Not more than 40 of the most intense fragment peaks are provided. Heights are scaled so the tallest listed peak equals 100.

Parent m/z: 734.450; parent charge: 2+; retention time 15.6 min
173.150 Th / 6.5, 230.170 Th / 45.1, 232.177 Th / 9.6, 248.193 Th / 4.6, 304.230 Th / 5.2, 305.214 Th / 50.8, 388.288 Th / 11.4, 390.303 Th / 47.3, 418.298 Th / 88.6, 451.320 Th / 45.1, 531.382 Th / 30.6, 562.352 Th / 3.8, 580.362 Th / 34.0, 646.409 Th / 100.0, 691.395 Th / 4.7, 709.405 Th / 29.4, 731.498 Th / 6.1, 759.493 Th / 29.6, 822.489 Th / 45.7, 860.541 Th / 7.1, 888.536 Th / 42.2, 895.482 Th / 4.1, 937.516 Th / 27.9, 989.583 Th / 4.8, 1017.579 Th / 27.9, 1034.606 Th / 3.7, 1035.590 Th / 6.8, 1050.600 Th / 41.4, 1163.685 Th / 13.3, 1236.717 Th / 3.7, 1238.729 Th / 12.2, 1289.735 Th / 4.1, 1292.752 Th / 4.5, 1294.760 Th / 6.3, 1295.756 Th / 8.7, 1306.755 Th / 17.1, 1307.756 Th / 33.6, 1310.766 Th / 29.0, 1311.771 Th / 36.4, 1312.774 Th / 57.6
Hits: {"(tmtpro)-ILDLEEK(tmtpro)": "high"}
Elemental formula: C54[13C]14H116N10[15N]4O20
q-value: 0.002
Protein's organism: Mus musculus
Observed mass: 1466.885 Da
Peak annotations: [(451.320, "y1"), (580.362, "y2"), (709.405, "y3"), (822.489, "y4"), (937.516, "y5"), (1050.600, "y6"), (418.298, "b1"), (531.382, "b2"), (646.409, "b3"), (759.493, "b4"), (888.536, "b5"), (1017.579, "b6"), (562.352, "y2-H2O"), (691.395, "y3-H2O"), (390.303, "a1"), (731.498, "a4"), (860.541, "a5"), (989.583, "a6"), (305.214, "whole tag")]

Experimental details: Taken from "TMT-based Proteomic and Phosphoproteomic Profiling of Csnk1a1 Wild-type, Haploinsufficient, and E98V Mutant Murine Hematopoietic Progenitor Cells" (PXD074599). Material from Mus musculus was analysed. Sample conditions: material: hematopoietic progenitor cells; extract: total proteome; mixed genotypes: Csnk1a1 wild type, heterozygous floxed, haploinsufficient, E98V mutant; fraction: 28. The proteins underwent trypsin digestion. Instrument: Orbitrap Exploris 480; fragmentation: HCD.